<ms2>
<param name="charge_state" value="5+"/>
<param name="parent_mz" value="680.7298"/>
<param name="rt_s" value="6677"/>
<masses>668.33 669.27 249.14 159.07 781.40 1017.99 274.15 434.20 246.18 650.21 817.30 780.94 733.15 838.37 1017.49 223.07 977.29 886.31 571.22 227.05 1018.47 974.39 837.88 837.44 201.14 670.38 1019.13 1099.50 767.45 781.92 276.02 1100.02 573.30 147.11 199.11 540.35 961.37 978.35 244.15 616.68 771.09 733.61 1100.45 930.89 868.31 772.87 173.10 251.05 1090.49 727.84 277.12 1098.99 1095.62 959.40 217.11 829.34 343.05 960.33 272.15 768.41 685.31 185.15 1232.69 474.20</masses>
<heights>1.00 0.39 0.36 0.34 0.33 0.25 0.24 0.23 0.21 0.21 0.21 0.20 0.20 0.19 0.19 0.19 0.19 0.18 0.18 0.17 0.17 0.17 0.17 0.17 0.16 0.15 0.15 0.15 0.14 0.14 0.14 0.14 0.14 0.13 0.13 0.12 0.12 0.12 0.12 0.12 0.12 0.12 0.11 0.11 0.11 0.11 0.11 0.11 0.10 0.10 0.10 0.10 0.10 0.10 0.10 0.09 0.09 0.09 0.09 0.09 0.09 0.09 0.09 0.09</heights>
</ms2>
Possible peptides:
1. LSEDQEDC(cam)ILYSSWLAEKHTNLVPHGTEK (confidence 99%)
Explained intensity: 44% | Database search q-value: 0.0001 | Order not shown by the fragments: L1-S2, E3-Q5, E6-D7, S12-W14, A16-K18, T20-L22, G26-T27
Identified fragments:
147.11 y1
159.07 imm(W)
173.10 a2
201.14 b2
276.02 y2
434.20 y4
571.22 y5
573.30 b5
668.33 y6
669.27 y6 isotope
767.45 y7
768.41 y7 isotope
781.40 y14++
817.30 b7
837.88 y15++
977.29 b8
978.35 b8 isotope
1017.99 y18++
1095.62 y10
1099.50 y19++
1232.69 y11

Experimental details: The sample was prepared from Mus musculus. Protease: trypsin. Low-resolution MS/MS; allow 0.5 m/z on fragment masses.